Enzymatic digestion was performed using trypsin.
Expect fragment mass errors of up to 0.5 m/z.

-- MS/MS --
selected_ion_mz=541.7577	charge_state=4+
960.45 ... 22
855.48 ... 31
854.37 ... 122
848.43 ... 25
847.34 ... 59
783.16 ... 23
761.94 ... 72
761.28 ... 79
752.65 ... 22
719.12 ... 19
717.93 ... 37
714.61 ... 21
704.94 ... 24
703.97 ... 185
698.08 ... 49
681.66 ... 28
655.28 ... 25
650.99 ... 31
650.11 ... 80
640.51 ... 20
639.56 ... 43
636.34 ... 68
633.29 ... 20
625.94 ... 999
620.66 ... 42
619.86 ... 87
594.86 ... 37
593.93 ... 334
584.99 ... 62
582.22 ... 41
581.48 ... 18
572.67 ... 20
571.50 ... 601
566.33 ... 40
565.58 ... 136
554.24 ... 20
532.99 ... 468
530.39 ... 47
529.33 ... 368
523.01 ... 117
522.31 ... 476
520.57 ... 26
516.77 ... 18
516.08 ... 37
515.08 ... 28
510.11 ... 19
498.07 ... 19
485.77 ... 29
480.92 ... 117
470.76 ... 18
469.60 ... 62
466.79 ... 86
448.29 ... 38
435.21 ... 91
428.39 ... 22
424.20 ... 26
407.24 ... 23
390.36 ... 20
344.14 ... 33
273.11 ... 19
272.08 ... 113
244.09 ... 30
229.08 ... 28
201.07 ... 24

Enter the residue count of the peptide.
It has 17 residues.

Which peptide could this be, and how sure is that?
- EC[Carbamidomethyl]YFHQLESDKPDLNLR - 0.99

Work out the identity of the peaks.
* 272.08 = b2-H2O
* 435.21 = b3-H2O
* 480.92 = b7-H2O 2+
* 485.77 = y8 2+
* 522.31 = y13 3+
* 529.33 = y9 2+
* 554.24 = b8 2+
* 571.50 = y14 3+
* 582.22 = b4-H2O
* 593.93 = y10 2+
* 619.86 = y15-H2O 3+
* 625.94 = y15 3+
* 655.28 = b10 2+
* 714.61 = y12 2+
* 960.45 = b7-H2O

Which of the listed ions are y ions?
y8, y9, y10, y12, y13, y14 and y15.